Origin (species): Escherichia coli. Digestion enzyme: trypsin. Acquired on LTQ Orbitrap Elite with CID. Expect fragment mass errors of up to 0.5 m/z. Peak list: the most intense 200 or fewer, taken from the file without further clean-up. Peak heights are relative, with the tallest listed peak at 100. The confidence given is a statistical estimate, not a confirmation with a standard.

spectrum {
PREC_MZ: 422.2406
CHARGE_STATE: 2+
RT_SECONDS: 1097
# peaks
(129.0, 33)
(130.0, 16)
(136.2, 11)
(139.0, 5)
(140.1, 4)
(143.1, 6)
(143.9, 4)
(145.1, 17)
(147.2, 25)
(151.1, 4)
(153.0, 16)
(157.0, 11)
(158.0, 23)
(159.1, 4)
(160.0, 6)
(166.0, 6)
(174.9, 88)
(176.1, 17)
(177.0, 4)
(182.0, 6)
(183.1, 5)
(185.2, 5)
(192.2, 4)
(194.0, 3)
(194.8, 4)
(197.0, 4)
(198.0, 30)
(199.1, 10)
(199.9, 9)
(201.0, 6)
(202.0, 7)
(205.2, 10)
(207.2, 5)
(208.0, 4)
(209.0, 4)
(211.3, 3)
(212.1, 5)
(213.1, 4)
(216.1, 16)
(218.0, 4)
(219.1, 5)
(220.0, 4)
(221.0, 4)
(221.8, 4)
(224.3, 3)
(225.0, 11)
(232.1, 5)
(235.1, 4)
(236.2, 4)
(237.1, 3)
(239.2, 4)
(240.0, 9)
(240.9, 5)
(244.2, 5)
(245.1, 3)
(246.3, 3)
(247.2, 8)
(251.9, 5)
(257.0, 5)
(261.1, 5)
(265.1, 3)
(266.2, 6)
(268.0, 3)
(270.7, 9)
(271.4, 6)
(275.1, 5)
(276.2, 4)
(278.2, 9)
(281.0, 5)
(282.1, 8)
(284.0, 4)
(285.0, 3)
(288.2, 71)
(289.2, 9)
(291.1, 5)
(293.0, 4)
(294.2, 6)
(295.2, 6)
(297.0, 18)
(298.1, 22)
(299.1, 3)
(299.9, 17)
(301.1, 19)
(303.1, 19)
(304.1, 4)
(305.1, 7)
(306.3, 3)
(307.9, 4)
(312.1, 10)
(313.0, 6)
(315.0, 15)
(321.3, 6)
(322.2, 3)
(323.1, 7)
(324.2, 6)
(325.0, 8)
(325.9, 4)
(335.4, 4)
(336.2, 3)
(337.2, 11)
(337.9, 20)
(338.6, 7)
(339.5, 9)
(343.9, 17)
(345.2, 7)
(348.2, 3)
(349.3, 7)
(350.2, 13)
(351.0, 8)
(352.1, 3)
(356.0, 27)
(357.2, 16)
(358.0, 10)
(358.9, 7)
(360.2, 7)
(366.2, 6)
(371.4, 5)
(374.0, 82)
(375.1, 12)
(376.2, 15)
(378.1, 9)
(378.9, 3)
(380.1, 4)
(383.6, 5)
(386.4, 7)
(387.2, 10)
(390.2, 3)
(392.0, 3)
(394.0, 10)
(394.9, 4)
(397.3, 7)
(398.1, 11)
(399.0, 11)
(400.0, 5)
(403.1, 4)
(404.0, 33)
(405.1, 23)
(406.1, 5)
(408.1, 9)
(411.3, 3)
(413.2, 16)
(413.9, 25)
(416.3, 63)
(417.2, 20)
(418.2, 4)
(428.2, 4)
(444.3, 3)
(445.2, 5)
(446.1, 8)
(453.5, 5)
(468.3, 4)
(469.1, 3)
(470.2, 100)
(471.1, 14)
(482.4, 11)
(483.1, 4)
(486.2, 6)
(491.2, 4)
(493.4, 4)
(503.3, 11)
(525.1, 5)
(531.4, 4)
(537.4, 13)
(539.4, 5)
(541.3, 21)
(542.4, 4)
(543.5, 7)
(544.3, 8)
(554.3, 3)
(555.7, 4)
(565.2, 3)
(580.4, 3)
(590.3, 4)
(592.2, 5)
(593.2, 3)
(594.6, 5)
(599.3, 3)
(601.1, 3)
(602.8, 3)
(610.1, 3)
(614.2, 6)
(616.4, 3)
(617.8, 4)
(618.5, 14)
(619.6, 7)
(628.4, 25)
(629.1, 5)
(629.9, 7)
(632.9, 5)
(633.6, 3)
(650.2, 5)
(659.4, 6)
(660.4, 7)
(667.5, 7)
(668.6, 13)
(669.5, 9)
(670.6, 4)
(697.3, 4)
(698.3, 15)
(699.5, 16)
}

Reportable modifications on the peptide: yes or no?
Nope.

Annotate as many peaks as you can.
174.9 (y1), 470.2 (y4), 541.3 (y5), 628.4 (y6), 699.5 (y7), 145.1 (b2), 216.1 (b3), 303.1 (b4), 374.0 (b5), 157.0 (y1-H2O), 198.0 (b3-H2O), 413.2 (prec-H2O^2), 375.1 (b5 iso1), 542.4 (y5 iso1)

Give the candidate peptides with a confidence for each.
- GSASAPVVR - very high, 99%

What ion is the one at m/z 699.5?
That's y7 at m/z 699.5, in other words the last 7 residues (ASAPVVR), charge 1+.